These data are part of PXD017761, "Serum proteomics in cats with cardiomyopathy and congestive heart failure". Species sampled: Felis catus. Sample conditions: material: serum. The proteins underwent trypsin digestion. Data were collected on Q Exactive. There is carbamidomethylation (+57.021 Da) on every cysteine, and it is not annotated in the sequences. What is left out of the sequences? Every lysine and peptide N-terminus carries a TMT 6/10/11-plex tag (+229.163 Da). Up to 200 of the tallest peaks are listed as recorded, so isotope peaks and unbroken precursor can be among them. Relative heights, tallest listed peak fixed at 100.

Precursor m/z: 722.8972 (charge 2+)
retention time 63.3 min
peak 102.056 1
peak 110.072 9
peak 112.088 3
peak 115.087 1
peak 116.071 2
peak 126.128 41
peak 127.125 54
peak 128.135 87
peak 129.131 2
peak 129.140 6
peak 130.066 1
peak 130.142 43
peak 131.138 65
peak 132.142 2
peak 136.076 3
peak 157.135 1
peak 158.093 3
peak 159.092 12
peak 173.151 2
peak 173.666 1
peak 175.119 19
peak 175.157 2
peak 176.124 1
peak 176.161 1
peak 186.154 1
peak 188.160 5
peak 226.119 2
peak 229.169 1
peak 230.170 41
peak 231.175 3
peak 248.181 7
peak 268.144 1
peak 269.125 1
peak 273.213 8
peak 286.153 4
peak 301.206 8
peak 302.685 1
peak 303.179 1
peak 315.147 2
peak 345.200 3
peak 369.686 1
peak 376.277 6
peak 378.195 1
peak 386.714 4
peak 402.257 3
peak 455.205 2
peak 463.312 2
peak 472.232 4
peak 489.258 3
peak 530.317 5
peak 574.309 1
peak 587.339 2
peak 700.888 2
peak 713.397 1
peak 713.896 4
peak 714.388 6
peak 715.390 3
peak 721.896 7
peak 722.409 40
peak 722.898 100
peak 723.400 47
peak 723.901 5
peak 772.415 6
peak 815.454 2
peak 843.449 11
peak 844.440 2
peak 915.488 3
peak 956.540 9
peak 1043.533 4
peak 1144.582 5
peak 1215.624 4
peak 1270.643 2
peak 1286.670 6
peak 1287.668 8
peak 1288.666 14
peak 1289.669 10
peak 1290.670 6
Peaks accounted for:
immonium R-NH3 112.088
reporter 126.128
reporter 127.125
reporter 128.135
reporter 129.131
reporter 129.140
reporter 130.142
reporter 131.138
reporter isotope 132.142
y1-NH3 158.093
immonium W 159.092
y1 175.119
y1 isotope 176.124
intact tag 230.170
intact tag isotope 231.175
a1 273.213
y2-NH3 286.153
b1 301.206
y2 303.179
internal WQ 315.147
b2 402.257
y3-NH3 472.232
y3 489.258
b3 530.317
b4 587.339
parent-H2O++ 713.896
parent-NH3++ 714.388
parent++ 722.898
parent++ isotope 723.400
parent++ 2nd isotope 723.901
b6 772.415
a7 815.454
b7 843.449
y8 915.488
b8 956.540
y9 1043.533
y10 1144.582
Proposed sequence: ATQGQGAIWQR - 0.99
Formula: C60[13C]4H102N19[15N]O18; Theoretical neutral mass: 1443.7786 Da; Intensity explained: 79%; Backbone bonds with an ion: 9 of 10; Protein match: SRCR domain-containing protein (PRSS12, A0ABI7X0T3); Organism: Felis catus; Neutral mass: 1443.780 Da; Residues whose order the peaks leave open: Q5-G6